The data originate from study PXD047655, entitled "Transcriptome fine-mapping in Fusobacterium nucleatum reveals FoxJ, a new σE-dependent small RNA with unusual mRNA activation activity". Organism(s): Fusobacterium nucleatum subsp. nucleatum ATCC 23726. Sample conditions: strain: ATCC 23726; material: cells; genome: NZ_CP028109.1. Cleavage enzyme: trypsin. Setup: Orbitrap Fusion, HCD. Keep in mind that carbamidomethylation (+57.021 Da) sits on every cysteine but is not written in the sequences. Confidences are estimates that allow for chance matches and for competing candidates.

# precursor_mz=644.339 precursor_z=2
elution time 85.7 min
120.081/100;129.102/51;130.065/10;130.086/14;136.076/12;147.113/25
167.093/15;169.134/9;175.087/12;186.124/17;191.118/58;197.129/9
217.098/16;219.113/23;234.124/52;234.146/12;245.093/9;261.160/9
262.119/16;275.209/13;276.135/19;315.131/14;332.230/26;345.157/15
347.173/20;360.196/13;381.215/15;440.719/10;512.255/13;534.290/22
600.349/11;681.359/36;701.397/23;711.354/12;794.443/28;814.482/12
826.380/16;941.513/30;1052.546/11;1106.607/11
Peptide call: AFQFLFSDGKK, 0.99
Modified residues: none
Bond coverage: 8 of 10
Source protein: Pyridoxamine 5'-phosphate oxidase family protein (pdxH3, D5RBV9)
Location: 28-38
Interpreted peaks: y1 at 147.113, y2 at 275.209, y3 at 332.230, y5 at 534.290, y6 at 681.359, y7 at 794.443, y8 at 941.513, b2 at 219.113, b3 at 347.173, y1-H2O at 129.102, y1-NH3 at 130.086, y9-NH3 at 1052.546, a2 at 191.118, int(GK) at 186.124, int(FL) at 261.160, int(FQ) at 276.135, imm(F) at 120.081
Probably co-isolated: NFTVDAQMFSK, charge 2, m/z 644.31; its peaks: y2 at 234.146, b2 at 262.119, y3 at 381.215, y4 at 512.255, y6 at 711.354, y7 at 826.380